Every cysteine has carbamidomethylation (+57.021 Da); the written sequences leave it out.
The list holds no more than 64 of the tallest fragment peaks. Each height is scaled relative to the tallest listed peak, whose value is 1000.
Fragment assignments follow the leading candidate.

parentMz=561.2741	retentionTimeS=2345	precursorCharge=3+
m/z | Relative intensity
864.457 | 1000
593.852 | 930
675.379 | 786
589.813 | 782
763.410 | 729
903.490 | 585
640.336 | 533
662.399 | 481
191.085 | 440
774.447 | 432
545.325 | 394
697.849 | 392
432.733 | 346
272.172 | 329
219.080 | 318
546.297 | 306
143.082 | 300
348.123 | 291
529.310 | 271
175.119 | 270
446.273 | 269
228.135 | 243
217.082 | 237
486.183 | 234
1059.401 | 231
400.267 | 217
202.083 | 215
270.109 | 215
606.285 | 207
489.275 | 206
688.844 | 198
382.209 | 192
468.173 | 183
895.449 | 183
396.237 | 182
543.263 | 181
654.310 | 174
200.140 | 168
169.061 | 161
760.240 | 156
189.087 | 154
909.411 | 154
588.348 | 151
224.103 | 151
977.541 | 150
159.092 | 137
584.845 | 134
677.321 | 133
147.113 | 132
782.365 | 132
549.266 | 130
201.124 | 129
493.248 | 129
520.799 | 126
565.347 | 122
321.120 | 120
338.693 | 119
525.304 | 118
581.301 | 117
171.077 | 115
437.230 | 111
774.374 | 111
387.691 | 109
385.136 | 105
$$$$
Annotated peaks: 169.061 (b2-H2O); 171.077 (int(TS-H2O)); 175.119 (y1); 189.087 (int(TS)); 200.140 (int(NI-CO)); 202.083 (int(SN)); 217.082 (int(TD)); 228.135 (int(NI)); 270.109 (b3-H2O); 272.172 (y2); 338.693 (y5++); 382.209 (y6++); 385.136 (b4-H2O); 400.267 (y3); 432.733 (y7++); 486.183 (b5-H2O); 489.275 (y8++); 529.310 (y4); 546.297 (y9++); 581.301 (y10-NH3++); 589.813 (y10++); 640.336 (y11++); 688.844 (y12-H2O++); 697.849 (y12++); 763.410 (y6); 864.457 (y7); 977.541 (y8)
Proposed sequence: EGTDTSNITSFEKPR
Confidence: 0.99
Alternative assignments: none
PTMs: none
Calculated monoisotopic mass: 1680.7955 Da
Error: +3.0 ppm
Explained intensity: 47%
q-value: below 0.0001
Another precursor seems to contribute: SMEVSTQLAR [z=2] - 219.080 (b2); 348.123 (b3); 588.348 (y5); 675.379 (y6); 774.447 (y7); 903.490 (y8)

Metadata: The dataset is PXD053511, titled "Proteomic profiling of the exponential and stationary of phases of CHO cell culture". The origin of the sample is Cricetulus griseus. The sample: strain: CHO-K1GS (non-antibody producing); material: cell pellet; medium: CD FortiCHO with 4 mM L-glutamine; treatment: cycloheximide before harvest; dose: 100 µg/ml for 5 min; time: 96 h (exponential phase). The proteins were cleaved with trypsin. Acquisition details: instrument Orbitrap Eclipse, fragmentation HCD.